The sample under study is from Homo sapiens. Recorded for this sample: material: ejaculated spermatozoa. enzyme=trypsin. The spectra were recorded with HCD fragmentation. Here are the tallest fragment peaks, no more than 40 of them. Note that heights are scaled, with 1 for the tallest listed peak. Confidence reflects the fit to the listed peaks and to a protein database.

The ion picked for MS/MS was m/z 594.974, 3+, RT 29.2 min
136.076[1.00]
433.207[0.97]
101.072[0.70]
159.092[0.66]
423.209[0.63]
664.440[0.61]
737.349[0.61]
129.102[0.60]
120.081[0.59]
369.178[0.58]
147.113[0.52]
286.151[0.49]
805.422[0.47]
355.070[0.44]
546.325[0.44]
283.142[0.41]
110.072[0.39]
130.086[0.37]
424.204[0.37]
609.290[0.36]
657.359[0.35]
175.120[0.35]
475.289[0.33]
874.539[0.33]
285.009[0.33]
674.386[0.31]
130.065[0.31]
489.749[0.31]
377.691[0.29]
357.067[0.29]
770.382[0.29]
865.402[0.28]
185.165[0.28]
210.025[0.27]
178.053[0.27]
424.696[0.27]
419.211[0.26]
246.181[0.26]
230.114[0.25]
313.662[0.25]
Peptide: ERHWQQLMQATQVK (confident, 99%)
Bonds covered: 11 of 13
Protein match: Dynein axonemal heavy chain 17 (DNAH17, Q9UFH2)
Neutral mass: 1781.900 Da
Order not shown by the fragments: E1-R2, T11-Q12
Labelled peaks: 147.113 [y1] | 246.181 [y2] | 475.289 [y4] | 546.325 [y5] | 674.386 [y6] | 805.422 [y7] | 286.151 [b2] | 423.209 [b3] | 609.290 [b4] | 737.349 [b5] | 369.178 [b5(2+)] | 865.402 [b6] | 433.207 [b6(2+)] | 489.749 [b7(2+)] | 129.102 [y1-H2O] | 130.086 [y1-NH3] | 657.359 [y6-NH3] | 424.204 [b6-H2O(2+)] | 424.696 [b6-NH3(2+)] | 230.114 [TQ internal] | 101.072 [imm Q] | 110.072 [imm H] | 159.092 [imm W]